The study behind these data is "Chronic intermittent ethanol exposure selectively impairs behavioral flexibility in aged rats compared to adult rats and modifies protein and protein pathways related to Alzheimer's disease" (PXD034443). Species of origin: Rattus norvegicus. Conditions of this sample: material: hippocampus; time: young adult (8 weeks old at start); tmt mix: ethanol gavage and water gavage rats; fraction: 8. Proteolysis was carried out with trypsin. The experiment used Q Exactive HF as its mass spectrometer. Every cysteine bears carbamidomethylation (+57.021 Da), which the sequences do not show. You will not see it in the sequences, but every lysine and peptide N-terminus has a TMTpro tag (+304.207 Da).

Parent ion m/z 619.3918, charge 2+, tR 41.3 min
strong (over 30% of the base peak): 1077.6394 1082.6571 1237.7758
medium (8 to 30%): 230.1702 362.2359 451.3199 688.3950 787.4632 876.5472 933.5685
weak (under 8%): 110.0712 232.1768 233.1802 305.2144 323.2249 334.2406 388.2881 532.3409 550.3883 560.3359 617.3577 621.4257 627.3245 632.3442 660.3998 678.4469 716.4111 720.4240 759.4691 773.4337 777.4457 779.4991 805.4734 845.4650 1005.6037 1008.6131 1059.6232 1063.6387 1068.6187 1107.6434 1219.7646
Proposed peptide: GPTGAVK
Confidence: secure, 99%
Not ruled out: none
Backbone bonds with an ion: 6 of 6
Protein's organism: Rattus norvegicus
Neutral mass: 1236.769 Da
Residues the ladder does not order: none
Peak assignments: intact tag = 305.2144, a1 = 334.2406, b1 = 362.2359, y1 = 451.3199, a3 = 532.3409, y2 = 550.3883, b3 = 560.3359, b4 = 617.3577, y3 = 621.4257, a5 = 660.3998, y4 = 678.4469, b5 = 688.3950, a6 = 759.4691, y5 = 779.4991, b6 = 787.4632, y6 = 876.5472, precursor = 1237.7758